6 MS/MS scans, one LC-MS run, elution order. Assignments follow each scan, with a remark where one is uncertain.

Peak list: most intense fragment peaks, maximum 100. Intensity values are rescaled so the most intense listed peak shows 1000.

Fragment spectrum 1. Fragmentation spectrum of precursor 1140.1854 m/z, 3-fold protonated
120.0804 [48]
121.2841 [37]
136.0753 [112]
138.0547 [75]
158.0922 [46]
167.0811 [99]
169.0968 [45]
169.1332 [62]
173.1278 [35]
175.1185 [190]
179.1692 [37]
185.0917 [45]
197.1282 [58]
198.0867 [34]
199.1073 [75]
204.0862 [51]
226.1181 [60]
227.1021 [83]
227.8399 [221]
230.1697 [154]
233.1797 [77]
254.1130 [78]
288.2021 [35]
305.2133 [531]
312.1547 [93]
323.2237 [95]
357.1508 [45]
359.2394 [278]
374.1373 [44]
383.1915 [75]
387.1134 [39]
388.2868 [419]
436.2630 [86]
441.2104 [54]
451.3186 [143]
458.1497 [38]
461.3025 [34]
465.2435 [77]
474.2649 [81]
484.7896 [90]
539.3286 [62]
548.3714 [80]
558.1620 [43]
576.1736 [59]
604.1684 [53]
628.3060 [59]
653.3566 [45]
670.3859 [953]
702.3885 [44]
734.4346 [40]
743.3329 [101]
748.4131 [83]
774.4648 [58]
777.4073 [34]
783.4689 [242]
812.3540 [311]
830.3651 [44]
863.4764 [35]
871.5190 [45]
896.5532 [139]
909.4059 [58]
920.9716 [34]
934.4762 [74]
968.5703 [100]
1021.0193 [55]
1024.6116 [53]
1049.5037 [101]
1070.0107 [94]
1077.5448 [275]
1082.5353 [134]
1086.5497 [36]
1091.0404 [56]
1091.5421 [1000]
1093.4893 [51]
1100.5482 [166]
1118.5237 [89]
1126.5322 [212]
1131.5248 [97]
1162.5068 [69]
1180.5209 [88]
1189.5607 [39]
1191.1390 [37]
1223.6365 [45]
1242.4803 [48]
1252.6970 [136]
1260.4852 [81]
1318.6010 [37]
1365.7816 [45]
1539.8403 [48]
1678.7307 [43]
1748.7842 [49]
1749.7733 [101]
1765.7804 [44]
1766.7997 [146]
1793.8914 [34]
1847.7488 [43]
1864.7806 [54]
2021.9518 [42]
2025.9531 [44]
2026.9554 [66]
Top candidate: [TMTpro]-C[Carbamidomethyl]YDS[Phospho]PPSSPEM[Oxidation]NNSSINNQLLPVDAIR (40%) or [TMTpro]-C[Carbamidomethyl]YDSPPSS[Phospho]PEM[Oxidation]NNSSINNQLLPVDAIR (30%) or [TMTpro]-C[Carbamidomethyl]YDSPPS[Phospho]SPEM[Oxidation]NNSSINNQLLPVDAIR (20%)
Positional isomers that this scan does not fully resolve.
Annotation (first sequence): Y immonium = 136.0753, y1-NH3+ = 158.0922, y1+ = 175.1185, y2+ = 288.2021, intact tag = 305.2133, internal PVD = 312.1547, internal NNQ = 357.1508, y3+ = 359.2394, internal PEM[Oxidation] = 374.1373, internal PVDA = 383.1915, b1+ = 465.2435, y4+ = 474.2649, b2+ = 628.3060, y6-NH3+ = 653.3566, y6+ = 670.3859, b3+ = 743.3329, y7+ = 783.4689, b4-H3PO4+ = 812.3540, y8+ = 896.5532, b5-H3PO4+ = 909.4059, y9+ = 1024.6116, b7-H3PO4+ = 1093.4893, b8-H3PO4+ = 1180.5209, y11+ = 1252.6970, b8-H2O+ = 1260.4852, y12+ = 1365.7816, y14+ = 1539.8403

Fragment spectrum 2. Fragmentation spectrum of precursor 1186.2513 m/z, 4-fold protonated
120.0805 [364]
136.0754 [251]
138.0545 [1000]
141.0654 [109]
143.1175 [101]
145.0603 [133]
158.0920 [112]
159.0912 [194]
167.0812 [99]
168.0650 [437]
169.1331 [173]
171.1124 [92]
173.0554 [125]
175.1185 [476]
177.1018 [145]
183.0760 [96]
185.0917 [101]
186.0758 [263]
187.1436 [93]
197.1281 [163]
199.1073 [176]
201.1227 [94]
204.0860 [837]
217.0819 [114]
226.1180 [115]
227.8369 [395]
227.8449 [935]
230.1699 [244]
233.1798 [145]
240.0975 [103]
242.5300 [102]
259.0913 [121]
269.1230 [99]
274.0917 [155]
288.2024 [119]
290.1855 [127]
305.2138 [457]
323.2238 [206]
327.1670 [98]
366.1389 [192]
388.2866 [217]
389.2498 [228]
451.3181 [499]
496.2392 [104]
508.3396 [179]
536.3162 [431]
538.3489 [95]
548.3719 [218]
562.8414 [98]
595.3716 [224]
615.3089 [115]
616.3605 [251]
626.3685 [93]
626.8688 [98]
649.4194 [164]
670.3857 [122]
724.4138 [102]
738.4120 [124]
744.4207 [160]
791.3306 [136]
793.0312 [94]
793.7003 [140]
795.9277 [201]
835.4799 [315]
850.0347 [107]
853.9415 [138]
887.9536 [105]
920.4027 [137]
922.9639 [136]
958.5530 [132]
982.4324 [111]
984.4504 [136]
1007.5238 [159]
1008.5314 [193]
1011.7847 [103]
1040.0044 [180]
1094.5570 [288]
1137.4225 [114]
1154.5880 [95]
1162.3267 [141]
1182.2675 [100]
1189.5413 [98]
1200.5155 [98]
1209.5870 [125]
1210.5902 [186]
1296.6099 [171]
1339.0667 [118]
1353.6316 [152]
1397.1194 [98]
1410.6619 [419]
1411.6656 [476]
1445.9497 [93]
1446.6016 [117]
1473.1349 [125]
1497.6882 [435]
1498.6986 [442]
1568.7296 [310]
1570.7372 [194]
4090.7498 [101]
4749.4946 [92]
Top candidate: [TMTpro]-WK[TMTpro]AEQSHDDS[Phospho]SSEDS[Phospho]DAETDGQASGGSDSGDWIFTIR (20%) or [TMTpro]-WK[TMTpro]AEQSHDDS[Phospho]SS[Phospho]EDSDAETDGQASGGSDSGDWIFTIR (20%) or [TMTpro]-WK[TMTpro]AEQSHDDS[Phospho]S[Phospho]SEDSDAETDGQASGGSDSGDWIFTIR (20%) or [TMTpro]-WK[TMTpro]AEQSHDDS[Phospho]SSEDSDAET[Phospho]DGQASGGSDSGDWIFTIR (10%) or other (30%)
Positional isomers that this scan does not fully resolve.
Annotation (first sequence): F immonium = 120.0805, y1-NH3+ = 158.0920, W immonium = 159.0912, y1+ = 175.1185, y2+ = 288.2024, intact tag = 305.2138, y3+ = 389.2498, y4+ = 536.3162, b5++ = 626.3685, b5++ isotope = 626.8688, b7++ = 738.4120, b8++ = 795.9277, y6+ = 835.4799, b10-H3PO4++ = 887.9536, y8+ = 1007.5238, y8+ isotope = 1008.5314, y9+ = 1094.5570, y10+ = 1209.5870, y11+ = 1296.6099, y12+ = 1353.6316, y13+ = 1410.6619, y13+ isotope = 1411.6656, y14+ = 1497.6882, y14+ isotope = 1498.6986, y15+ = 1568.7296

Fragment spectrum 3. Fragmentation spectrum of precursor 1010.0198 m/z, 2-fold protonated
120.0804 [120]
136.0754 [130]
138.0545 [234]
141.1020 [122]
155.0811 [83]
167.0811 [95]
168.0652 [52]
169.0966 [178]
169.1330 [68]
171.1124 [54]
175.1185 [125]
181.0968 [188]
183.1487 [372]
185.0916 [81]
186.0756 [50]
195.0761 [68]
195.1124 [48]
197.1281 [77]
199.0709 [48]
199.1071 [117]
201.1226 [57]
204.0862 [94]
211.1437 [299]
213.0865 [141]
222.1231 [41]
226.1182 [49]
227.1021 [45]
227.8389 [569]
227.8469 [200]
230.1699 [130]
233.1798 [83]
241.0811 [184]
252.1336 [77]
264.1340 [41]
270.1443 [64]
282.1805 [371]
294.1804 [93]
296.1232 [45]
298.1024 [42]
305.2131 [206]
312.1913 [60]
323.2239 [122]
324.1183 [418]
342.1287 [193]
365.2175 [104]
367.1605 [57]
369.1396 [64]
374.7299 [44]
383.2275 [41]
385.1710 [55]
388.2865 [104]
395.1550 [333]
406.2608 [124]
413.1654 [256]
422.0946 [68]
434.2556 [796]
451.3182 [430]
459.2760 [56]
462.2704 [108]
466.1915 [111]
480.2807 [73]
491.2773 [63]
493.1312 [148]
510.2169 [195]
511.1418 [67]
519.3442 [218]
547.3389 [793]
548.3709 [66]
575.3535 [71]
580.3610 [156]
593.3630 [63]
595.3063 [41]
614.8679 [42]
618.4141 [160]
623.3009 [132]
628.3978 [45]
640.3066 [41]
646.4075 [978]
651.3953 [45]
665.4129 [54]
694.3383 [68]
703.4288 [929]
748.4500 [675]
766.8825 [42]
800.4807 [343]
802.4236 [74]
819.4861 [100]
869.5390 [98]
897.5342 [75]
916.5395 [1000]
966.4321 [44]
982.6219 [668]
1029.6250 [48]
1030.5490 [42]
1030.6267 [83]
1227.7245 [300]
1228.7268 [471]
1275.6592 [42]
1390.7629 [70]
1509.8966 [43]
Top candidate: [Acetyl]-S[Phospho]ETAPLAPTIPAPAEK[TMTpro] (95%)
Annotation: b2-H3PO4+ = 241.0811, internal TAP-H2O = 252.1336, internal TAP = 270.1443, internal APL = 282.1805, internal PTI-H2O = 294.1804, intact tag = 305.2131, internal PTI = 312.1913, b3-H3PO4+ = 342.1287, internal TAPL = 383.2275, b4-H3PO4+ = 413.1654, b3-H2O+ = 422.0946, y1+ = 451.3182, internal PLAPT = 480.2807, b4-H2O+ = 493.1312, b5-H3PO4+ = 510.2169, b4+ = 511.1418, y2+ = 580.3610, internal PLAPTI = 593.3630, b6-H3PO4+ = 623.3009, y3+ = 651.3953, b7-H3PO4+ = 694.3383, y4+ = 748.4500, y5+ = 819.4861, y6+ = 916.5395, y7+ = 1029.6250, y9+ = 1227.7245

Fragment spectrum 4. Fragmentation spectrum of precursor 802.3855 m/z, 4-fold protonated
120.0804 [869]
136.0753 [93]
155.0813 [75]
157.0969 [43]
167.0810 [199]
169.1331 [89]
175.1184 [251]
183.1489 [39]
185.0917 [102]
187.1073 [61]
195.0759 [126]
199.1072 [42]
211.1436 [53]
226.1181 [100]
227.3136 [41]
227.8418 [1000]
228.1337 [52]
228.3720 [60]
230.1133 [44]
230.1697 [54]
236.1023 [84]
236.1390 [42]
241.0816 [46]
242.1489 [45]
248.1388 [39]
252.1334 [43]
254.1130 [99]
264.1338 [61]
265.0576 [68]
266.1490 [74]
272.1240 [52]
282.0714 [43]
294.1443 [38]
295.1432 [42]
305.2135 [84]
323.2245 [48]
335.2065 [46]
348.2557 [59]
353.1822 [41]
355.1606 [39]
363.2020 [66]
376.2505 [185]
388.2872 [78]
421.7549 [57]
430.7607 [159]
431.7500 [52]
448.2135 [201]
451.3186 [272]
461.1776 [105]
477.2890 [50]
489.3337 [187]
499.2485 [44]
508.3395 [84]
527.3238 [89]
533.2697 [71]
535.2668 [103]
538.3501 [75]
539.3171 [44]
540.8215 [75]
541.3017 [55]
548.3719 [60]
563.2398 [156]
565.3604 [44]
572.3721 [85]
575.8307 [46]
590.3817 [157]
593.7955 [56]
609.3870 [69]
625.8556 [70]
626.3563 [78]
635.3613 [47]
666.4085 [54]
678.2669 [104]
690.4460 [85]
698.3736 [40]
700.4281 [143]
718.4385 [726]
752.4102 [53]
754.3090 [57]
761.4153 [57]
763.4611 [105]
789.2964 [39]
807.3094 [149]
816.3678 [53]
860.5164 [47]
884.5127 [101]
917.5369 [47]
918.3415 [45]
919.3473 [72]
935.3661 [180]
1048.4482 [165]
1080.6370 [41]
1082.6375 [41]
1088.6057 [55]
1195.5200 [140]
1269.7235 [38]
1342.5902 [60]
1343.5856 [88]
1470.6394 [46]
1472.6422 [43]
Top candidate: [TMTpro]-ALTQPS[Phospho]PVSTPSSVQFFLQEDDSADR (98%)
Annotation: F immonium = 120.0804, y1+ = 175.1184, internal PSS-H2O = 254.1130, internal PSS = 272.1240, intact tag = 305.2135, a1+ = 348.2557, b1+ = 376.2505, y4+ = 448.2135, internal PS[Phospho]PV = 461.1776, b2+ = 489.3337, internal PSSVQ = 499.2485, y5+ = 563.2398, b3-H2O+ = 572.3721, b3+ = 590.3817, y6+ = 678.2669, a4+ = 690.4460, b4-H2O+ = 700.4281, b4+ = 718.4385, y7-H2O+ = 789.2964, y7+ = 807.3094, b6-H3PO4+ = 884.5127, y8-NH3+ = 918.3415, y8+ = 935.3661, y9+ = 1048.4482, b8-H3PO4+ = 1080.6370, y10+ = 1195.5200, y11+ = 1342.5902, y11+ isotope = 1343.5856, y12+ = 1470.6394

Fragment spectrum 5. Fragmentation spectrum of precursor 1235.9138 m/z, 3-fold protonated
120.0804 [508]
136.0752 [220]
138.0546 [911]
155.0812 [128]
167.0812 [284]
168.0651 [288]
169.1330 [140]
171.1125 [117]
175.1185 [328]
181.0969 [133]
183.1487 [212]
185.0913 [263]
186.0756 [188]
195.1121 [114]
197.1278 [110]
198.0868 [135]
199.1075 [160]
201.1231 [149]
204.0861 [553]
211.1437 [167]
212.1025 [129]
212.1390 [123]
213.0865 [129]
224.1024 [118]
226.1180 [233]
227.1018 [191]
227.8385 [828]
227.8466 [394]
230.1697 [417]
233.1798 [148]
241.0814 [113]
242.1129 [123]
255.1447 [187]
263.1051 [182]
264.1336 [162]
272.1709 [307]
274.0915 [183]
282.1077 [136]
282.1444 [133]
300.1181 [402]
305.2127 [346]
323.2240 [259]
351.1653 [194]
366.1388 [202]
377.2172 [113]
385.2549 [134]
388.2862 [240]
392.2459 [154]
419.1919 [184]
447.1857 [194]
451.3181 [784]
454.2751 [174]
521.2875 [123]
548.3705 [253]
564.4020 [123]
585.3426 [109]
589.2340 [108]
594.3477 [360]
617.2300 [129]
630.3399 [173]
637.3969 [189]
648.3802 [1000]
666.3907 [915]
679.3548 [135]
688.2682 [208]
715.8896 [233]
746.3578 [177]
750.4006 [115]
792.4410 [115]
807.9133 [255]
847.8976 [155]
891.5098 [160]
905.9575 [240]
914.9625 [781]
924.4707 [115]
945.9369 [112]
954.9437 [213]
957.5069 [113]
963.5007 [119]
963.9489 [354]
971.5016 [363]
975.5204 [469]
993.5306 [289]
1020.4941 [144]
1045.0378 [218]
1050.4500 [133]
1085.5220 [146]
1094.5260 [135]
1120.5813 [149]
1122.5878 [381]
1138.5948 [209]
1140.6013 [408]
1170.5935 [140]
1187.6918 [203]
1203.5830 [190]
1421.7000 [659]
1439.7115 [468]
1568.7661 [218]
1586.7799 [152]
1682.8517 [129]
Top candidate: [TMTpro]-K[TMTpro]TSFDQDS[Phospho]DVDIFPSDFPTEPPS[Phospho]LPR (90%) or [TMTpro]-K[TMTpro]TSFDQDS[Phospho]DVDIFPS[Phospho]DFPTEPPSLPR (5%)
Positional isomers that this scan does not fully resolve.
Annotation (first sequence): F immonium = 120.0804, y1+ = 175.1185, y2-NH3+ = 255.1447, y2+ = 272.1709, internal PSD-H2O = 282.1077, internal PSD = 300.1181, intact tag = 305.2127, y3+ = 385.2549, internal FPSD = 447.1857, y4-H3PO4+ = 454.2751, b5-H2O++ = 585.3426, b5++ = 594.3477, y6-H3PO4+ = 648.3802, b7++ = 715.8896, y6+ = 746.3578, b8-H3PO4++ = 750.4006, b9-H3PO4++ = 807.9133, b9-H2O++ = 847.8976, b11-H3PO4++ = 914.9625, b11-H2O++ = 954.9437, b11++ = 963.9489, b12-H3PO4++ = 971.5016, y9-H3PO4+ = 975.5204, b12++ = 1020.4941, b13-H3PO4++ = 1045.0378, b13-NH3++ = 1085.5220, y10-H3PO4+ = 1122.5878, b5+ = 1187.6918, y13-H3PO4+ = 1421.7000, y14-H3PO4+ = 1568.7661

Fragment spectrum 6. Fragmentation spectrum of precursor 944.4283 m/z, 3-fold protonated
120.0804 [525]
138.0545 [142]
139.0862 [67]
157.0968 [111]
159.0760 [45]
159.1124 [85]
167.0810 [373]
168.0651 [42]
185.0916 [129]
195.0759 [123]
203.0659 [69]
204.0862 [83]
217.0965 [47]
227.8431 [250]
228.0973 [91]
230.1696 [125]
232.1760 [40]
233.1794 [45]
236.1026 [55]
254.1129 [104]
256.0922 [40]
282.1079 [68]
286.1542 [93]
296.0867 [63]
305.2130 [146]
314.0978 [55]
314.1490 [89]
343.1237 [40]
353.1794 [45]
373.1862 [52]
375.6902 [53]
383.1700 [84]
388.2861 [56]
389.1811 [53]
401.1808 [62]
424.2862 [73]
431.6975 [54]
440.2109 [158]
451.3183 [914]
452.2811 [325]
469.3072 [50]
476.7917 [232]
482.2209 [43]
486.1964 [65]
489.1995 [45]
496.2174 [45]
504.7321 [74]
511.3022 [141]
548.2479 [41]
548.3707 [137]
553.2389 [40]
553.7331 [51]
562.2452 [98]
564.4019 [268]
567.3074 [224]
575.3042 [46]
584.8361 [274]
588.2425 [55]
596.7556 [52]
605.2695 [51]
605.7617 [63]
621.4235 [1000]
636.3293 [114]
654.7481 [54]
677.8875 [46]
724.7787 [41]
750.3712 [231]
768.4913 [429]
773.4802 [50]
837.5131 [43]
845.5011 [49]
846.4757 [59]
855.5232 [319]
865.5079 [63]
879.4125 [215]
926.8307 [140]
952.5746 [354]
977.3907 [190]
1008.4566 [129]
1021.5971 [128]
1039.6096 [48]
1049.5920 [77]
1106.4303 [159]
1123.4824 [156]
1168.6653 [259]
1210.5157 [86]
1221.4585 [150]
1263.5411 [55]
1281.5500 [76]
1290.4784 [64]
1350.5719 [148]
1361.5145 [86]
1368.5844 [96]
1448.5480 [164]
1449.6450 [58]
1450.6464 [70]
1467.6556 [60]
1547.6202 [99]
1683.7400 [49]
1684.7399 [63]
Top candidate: [TMTpro]-FDS[Phospho]NEEDSASVFS[Phospho]PSFGLK[TMTpro] (99%)
Annotation: F immonium = 120.0804, internal PS-CO = 157.0968, internal SA = 159.0760, internal PS-H2O = 167.0810, internal PS = 185.0916, internal DS = 203.0659, intact tag = 305.2130, internal PSFG = 389.1811, a1+ = 424.2862, y1+ = 451.3183, b1+ = 452.2811, y6++ = 476.7917, y7-H3PO4++ = 511.3022, y2+ = 564.4019, b2+ = 567.3074, y8-H3PO4++ = 584.8361, y3+ = 621.4235, b3-H3PO4+ = 636.3293, y10-H3PO4++ = 677.8875, b4-H3PO4+ = 750.3712, y4+ = 768.4913, y5-H2O+ = 837.5131, y5+ = 855.5232, b5-H3PO4+ = 879.4125, y6+ = 952.5746, b5+ = 977.3907, b6-H3PO4+ = 1008.4566, y7-H3PO4+ = 1021.5971, b6+ = 1106.4303, b7-H3PO4+ = 1123.4824, y8-H3PO4+ = 1168.6653, b8-H3PO4+ = 1210.5157, b7+ = 1221.4585, b9-H3PO4+ = 1281.5500, b8-H2O+ = 1290.4784, b9-H2O+ = 1361.5145, b10-H3PO4+ = 1368.5844, b10-H2O+ = 1448.5480, b11-H3PO4+ = 1467.6556, b11-H2O+ = 1547.6202

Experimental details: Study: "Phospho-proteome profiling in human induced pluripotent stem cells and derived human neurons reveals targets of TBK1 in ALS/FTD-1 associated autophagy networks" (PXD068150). The biological material was derived from Homo sapiens. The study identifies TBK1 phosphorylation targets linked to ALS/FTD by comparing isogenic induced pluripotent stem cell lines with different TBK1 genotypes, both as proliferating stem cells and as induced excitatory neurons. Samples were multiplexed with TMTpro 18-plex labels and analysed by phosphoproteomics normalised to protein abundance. Cell pellets lysed in guanidine HCl, reduced, alkylated, LysC/trypsin digested, TMTpro 18-plex labelled and pooled; TiO2 phosphopeptide enrichment with flow-through kept; high-pH reversed-phase fractionation; Orbitrap LC-MS/MS with HCD MS2. Sample details: method: TMTpro 18-plex, Orbitrap HCD MS2. The sample was digested using trypsin. Fragmentation used: HCD.